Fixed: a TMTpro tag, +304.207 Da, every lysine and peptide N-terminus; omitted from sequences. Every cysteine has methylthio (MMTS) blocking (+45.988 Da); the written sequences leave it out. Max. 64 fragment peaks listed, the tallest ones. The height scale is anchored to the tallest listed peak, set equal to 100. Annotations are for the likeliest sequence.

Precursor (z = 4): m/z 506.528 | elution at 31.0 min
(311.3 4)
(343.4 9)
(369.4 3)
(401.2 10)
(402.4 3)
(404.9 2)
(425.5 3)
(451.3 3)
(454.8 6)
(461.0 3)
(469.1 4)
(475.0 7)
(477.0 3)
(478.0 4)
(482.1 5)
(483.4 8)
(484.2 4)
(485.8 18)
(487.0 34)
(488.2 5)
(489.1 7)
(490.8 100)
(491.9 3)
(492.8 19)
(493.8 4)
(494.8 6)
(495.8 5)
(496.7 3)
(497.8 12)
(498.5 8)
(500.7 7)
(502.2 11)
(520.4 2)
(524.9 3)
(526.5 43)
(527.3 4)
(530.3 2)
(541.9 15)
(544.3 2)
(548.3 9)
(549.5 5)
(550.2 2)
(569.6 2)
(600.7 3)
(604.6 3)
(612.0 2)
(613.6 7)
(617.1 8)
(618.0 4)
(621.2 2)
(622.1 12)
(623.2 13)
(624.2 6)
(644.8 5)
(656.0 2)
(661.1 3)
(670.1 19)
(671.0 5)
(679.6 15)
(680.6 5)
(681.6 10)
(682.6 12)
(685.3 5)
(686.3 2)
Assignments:
y5++ 343.4
y3 401.2
y3 13C 402.4
y8++ 487.0
b8+++ 492.8
precursor-H2O++++ 502.2
b4++ 526.5
b9+++ 541.9
y4 548.3
b7++ 670.1
y5 685.3
y5 13C 686.3
ID: KAQDSSLHM[+15.9949]PER
Probability: 99%
Mods: oxidation on M9 | Theoretical neutral mass: 2022.0814 Da | Intensity explained: 32% | Cleavages seen: 4 of 11 | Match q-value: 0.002 | Source protein: Myb-binding protein 1A (MYBBP1A, Q9BQG0) | Organism: Homo sapiens

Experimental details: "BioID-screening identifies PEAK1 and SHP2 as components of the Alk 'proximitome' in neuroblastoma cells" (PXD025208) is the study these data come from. Organism(s): Homo sapiens. The study used BioID proximity labelling to identify proteins near the receptor tyrosine kinase ALK in neuroblastoma cells. Cells expressing inducible ALK-BirA* fusions were stimulated with ALKAL ligands with or without the ALK inhibitor lorlatinib. Biotinylated proteins were pulled down and quantified by TMT multiplexing. Sample conditions: strain: neuroblastoma cell line expressing inducible ALK-BirA*; material: cells; extract: streptavidin pull-down of biotinylated proteins. Enzyme used for proteolysis: trypsin. Note that the data were acquired on Orbitrap Fusion Lumos with CID fragmentation. Fragment masses are of low resolution, good to about 0.5 m/z.